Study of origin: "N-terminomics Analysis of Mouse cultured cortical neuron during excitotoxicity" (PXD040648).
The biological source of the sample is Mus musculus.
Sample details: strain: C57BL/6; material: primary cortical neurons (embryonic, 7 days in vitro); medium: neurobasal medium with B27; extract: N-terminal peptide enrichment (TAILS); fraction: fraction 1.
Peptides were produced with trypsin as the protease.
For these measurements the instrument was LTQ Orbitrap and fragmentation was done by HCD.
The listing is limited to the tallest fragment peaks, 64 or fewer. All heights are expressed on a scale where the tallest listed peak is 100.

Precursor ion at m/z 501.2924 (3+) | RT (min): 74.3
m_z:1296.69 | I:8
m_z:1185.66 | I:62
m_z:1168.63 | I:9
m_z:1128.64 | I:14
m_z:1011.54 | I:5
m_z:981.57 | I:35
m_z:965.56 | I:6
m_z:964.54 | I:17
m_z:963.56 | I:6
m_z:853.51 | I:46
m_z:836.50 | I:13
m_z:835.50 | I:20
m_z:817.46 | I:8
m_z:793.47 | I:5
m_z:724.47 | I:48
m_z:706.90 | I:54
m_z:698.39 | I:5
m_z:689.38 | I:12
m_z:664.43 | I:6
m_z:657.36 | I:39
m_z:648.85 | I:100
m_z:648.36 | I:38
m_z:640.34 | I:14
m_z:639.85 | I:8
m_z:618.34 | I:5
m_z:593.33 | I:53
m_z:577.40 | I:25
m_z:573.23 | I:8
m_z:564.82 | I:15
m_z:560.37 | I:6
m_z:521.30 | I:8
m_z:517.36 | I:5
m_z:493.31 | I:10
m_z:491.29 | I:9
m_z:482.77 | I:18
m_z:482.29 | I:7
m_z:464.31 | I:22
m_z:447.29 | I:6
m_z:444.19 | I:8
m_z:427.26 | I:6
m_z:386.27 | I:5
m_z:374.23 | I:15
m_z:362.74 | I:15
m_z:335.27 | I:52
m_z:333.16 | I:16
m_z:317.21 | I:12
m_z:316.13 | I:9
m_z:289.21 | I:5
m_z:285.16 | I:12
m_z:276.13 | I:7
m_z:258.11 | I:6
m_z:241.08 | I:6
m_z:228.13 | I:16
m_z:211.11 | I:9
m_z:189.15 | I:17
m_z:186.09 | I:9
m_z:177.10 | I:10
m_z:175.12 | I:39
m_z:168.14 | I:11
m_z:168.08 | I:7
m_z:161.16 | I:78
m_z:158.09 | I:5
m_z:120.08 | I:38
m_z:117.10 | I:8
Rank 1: [Dimethyl:2H(4)]-GVQGFQEFLEK[Dimethyl:2H(4)]R (0.90)
Modifications: a deuterated dimethyl label on the N-terminus and a deuterated dimethyl label on K11
Molecular formula: C69H100[2H]8N18O19
Theoretical neutral mass: 1500.8540 Da
Backbone bonds with an ion: 11 of 11
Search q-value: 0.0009
Protein match: Constitutive coactivator of PPAR-gamma-like protein 2 (Fam120c, Q8C3F2)
Residues: 2-13
Order not shown by the fragments: none
Marked peaks:
  648.85 y10-NH3++
  161.16 a2+
  1185.66 y9+
  706.90 y11++
  593.33 y9++
  335.27 y2+
  724.47 y5+
  853.51 y6+
  657.36 y10++
  175.12 y1+
  120.08 imm F
  648.36 y10-H2O++
  981.57 y7+
  577.40 y4+
  464.31 y3+
  835.50 y6-H2O+
  482.77 y7-NH3++
  189.15 b2+
  964.54 y7-NH3+
  228.13 VQ internal
  333.16 QGF internal
  564.82 y8++
  374.23 b4+
  362.74 y5++
  1128.64 y8+
  285.16 VQG internal
  317.21 b3+
  168.14 y2++
  493.31 a5+
  1168.63 y9-NH3+
  186.09 QG internal
  491.29 y7++
  521.30 b5+
  1296.69 y10-NH3+
  482.29 y7-H2O++
  276.13 FQ internal
  258.11 QE internal
  447.29 y3-NH3+
  963.56 y7-H2O+
  427.26 y6++
  560.37 y4-NH3+
  158.09 y1-NH3+
  289.21 y4++
  698.39 y11-NH3++